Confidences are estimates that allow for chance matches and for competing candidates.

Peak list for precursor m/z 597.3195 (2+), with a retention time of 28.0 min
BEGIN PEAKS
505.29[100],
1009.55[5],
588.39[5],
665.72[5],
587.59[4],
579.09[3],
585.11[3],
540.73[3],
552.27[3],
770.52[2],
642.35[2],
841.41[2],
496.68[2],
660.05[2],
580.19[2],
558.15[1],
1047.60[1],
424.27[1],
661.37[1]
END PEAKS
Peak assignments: y5 at 642.35 | y6 +Q at 770.52 | y7 +A at 841.41 | y9 +PA at 1009.55 | y9++ at 505.29 | y10++ +A at 540.73 | b5 at 424.27 | b6 +Q at 552.27 | b10 at 1047.60 | parent-H2O++ at 588.39
Plausible peptides: {"IAPAAQGQFYK": "very strong"}
Modifications: none
Formula: C56H84N14O15
Theoretical neutral mass: 1192.6241 Da
Error: +0.3 ppm
Intensity explained: 85%
Bond coverage: 6 of 10
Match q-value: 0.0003
Order not shown by the fragments: P3-A4, G7-Y10

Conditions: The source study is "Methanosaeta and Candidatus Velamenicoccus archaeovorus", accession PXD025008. Sample details: run type: fraction series; organism: Methanosaeta and Candidatus Velamenicoccus archaeovorus (enrichment culture); material: cells; medium: methanogenic medium with limonene as carbon source; extract: 10 000 S pellet (10kS cells); fraction: gel slice 10. Cleaved with trypsin. MS/MS on LTQ Orbitrap Velos, fragmentation by CID. Fragments were measured at unit resolution, so match them within 0.5 m/z.